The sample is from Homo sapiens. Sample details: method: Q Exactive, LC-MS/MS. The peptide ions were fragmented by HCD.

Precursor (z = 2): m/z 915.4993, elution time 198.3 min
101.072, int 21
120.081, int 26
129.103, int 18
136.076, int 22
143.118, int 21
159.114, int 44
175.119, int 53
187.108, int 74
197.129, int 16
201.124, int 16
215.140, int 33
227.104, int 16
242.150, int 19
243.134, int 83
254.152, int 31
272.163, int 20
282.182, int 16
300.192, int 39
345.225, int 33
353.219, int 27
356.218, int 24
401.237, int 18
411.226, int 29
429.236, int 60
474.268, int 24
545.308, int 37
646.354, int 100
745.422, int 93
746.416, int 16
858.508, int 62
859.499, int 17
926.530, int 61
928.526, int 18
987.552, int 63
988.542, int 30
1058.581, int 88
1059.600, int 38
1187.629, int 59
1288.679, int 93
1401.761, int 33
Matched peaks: y1 +R 175.119; y3 +AV 345.225; y4 +E 474.268; y5 +A 545.308; y6 +T 646.354; y7 +V 745.422; y8 +L 858.508; y9 +E 987.552; y10 +A 1058.581; y11 +E 1187.629; y12 +T 1288.679; y13 +L 1401.761; b2 +SV 187.108; b3 +L 300.192; b4 +E 429.236; b3-H2O 282.182; b4-H2O 411.226; a2 159.114; a4 401.237; internal LT-H2O 197.129; internal VT 201.124; internal LT 215.140; internal LE 243.134; internal VTA-H2O 254.152; internal VTA 272.163; internal LEL 356.218
Best hit: SVLELTEAELVTAEAVR - confident, 99%
Molecular formula: C79H136N20O29
Calculated mass: 1828.9782 Da
Mass error: +3.2 ppm
Cleavages seen: 14 of 16
Measured neutral mass: 1828.984 Da
Order not shown by the fragments: S1-V2, A15-V16